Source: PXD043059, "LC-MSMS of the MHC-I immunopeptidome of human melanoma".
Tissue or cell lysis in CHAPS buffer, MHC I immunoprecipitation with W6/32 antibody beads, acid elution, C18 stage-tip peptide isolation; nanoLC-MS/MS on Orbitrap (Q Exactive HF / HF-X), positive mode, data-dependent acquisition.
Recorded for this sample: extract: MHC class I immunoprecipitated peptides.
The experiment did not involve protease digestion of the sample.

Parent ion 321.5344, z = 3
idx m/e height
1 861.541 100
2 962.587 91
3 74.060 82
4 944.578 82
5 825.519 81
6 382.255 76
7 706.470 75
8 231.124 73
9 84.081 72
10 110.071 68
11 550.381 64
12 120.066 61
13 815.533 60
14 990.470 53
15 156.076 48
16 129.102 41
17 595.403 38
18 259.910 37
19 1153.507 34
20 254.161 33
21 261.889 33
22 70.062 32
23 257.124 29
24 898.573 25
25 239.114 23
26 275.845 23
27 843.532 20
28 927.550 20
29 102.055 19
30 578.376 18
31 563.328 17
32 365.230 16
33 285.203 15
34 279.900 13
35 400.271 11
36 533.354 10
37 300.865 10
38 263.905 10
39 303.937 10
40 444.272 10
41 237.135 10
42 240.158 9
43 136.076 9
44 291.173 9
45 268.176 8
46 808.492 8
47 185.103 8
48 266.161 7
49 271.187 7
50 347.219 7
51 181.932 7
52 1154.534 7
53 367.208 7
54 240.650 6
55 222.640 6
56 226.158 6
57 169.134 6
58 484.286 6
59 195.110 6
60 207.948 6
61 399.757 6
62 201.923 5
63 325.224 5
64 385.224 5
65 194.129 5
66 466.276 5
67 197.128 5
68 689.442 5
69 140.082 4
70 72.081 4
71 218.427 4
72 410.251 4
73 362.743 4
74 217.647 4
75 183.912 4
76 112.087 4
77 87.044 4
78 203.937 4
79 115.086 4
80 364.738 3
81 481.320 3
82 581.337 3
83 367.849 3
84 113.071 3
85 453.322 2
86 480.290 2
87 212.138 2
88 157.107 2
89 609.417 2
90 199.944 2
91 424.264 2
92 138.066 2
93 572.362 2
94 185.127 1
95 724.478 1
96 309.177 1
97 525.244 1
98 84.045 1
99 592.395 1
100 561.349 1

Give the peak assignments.
962.587 precursor, 74.060 imm(T), 825.519 b7-H2O, 382.255 b3, 706.470 b6, 84.081 imm(K-NH3), 110.071 imm(H), 550.381 a5, 120.066 y1, 815.533 a7, 254.161 b2, 257.124 y2, 239.114 y2-H2O, 843.532 b7, 102.055 y1-H2O, 578.376 b5, 563.328 y5-H2O, 365.230 b3-NH3, 237.135 b2-NH3, 240.158 b4++, 291.173 y5++, 367.208 y3-H2O, 484.286 y4, 325.224 KPV internal, 466.276 y4-H2O, 689.442 b6-NH3, 72.081 imm(V), 112.087 imm(R-NH3), 481.320 RKPV internal, 581.337 y5, 424.264 y7-H2O++, 561.349 b5-NH3

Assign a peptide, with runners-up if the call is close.
PRKPVKHT
Probability: 0.98

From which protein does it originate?
Filamin-A (FLNA, P21333), residues 737 to 744.

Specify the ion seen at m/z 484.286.
That's y4 at m/z 484.286, in other words the last 4 residues (VKHT), charge 1+.